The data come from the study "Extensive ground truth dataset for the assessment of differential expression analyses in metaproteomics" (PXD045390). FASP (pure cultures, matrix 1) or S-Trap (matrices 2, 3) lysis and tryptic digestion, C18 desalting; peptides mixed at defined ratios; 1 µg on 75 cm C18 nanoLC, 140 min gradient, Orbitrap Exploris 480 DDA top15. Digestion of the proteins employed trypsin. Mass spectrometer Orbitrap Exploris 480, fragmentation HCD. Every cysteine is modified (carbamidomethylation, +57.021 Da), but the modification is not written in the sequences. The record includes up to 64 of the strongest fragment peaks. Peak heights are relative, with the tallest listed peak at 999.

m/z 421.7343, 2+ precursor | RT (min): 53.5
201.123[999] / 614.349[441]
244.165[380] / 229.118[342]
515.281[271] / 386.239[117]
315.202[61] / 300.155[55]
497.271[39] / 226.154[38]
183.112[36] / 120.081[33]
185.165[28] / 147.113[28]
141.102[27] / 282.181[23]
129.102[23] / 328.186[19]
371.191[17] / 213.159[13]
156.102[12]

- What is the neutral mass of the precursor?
  With 1.00728 as the proton mass, (m/z − 1.00728) × 2 = 841.454 Da.

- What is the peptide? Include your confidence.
  - DLVEAAPK, near certain

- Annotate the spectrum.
  129.102 [y1-H2O] | 147.113 [y1] | 185.165 [internal LV-CO] | 201.123 [a2] | 213.159 [internal LV] | 226.154 [y2-H2O] | 229.118 [b2] | 244.165 [y2] | 300.155 [internal VEA] | 315.202 [y3] | 328.186 [b3] | 371.191 [internal VEAA] | 386.239 [y4] | 497.271 [y5-H2O] | 515.281 [y5] | 614.349 [y6]

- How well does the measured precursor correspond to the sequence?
  Against the calculated m/z of 421.7345, the error is -0.6 ppm.

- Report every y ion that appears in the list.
  y1, y2, y3, y4, y5 and y6.

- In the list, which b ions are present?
  b2 and b3.

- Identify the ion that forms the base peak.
  Assignment for m/z 201.123: a2, i.e. the first 2 residues (DL), charge 1+, minus CO.